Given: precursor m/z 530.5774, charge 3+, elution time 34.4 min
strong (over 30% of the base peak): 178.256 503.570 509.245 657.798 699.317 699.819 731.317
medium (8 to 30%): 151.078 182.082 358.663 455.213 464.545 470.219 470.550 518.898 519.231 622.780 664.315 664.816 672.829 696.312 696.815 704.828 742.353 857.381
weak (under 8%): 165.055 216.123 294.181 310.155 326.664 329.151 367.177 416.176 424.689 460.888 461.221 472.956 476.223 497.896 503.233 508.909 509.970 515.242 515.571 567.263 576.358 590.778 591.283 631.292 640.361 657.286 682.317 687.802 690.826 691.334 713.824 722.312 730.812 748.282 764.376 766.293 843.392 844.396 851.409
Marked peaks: 182.082 [y1], 329.151 [y2], 742.353 [y5], 857.381 [y6], 657.798 [y9²⁺], 731.317 [y10²⁺], 367.177 [b5²⁺], 424.689 [b6²⁺], 567.263 [b8²⁺], 631.292 [b9²⁺], 704.828 [b10²⁺], 699.317 [y10-CH4SO²⁺], 722.312 [y10-H2O²⁺], 358.663 [b5-NH3²⁺], 416.176 [b6-NH3²⁺], 622.780 [b9-NH3²⁺], 696.312 [b10-NH3²⁺], 509.245 [precursor-CH4SO³⁺], 696.815 [b10-NH3²⁺ iso1], 699.819 [y10-CH4SO²⁺ iso1]
Best candidate: KM[Oxidation]WRDDREQFY [0.99]
Molecular formula: C70H100N20O21S
Precursor error: +0.7 ppm
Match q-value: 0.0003
Protein: Ubiquitin-conjugating enzyme E2 G2 (UBE2G2, P60604)
Position in protein: 142-152
Species: Homo sapiens
Residues the ladder does not order: W3-D5, R7-E8

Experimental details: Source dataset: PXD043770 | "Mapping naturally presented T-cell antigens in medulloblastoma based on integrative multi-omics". The sample was prepared from Homo sapiens. Sample conditions: material: brain tumor tissue; clinical group: medulloblastoma; extract: HLA class I immunoprecipitation (W6/32). There was no protease digestion in this experiment. Spectra from Orbitrap Fusion Lumos, fragmentation method CID.